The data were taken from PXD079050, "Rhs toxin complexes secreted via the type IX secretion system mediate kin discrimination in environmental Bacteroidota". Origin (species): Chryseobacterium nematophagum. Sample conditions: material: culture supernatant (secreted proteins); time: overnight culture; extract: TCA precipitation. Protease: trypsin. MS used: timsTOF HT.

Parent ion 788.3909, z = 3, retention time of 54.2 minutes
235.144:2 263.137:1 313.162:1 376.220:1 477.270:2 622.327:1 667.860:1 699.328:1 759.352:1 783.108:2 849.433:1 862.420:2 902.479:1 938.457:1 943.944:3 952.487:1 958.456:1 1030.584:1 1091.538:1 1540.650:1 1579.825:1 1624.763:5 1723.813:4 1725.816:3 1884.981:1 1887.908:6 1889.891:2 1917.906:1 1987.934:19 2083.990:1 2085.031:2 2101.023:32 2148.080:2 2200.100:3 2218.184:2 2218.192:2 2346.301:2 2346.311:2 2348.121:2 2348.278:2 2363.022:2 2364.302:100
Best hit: YVITYVLDNC(+57.02)KDDLEFLDK 0.90
Calculated monoisotopic mass: 2362.1403 Da | Mass error: +4.5 ppm | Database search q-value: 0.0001 | Protein: Asparagine--tRNA ligase (asnS, A0A3M7TF71) | Protein positions: 270-288 | Organism: Chryseobacterium nematophagum | Precursor neutral mass: 2362.151 Da | Order taken from the database: L7-K19
Assigned peaks:
1624.76 y13
1723.81 y14
862.42 y14++
943.94 y15++
1987.93 y16
2101.02 y17
2200.10 y18
263.14 b2
376.22 b3
477.27 b4
1091.54 y18-H2O++
622.33 b5-H2O
2083.99 b17-H2O
235.14 a2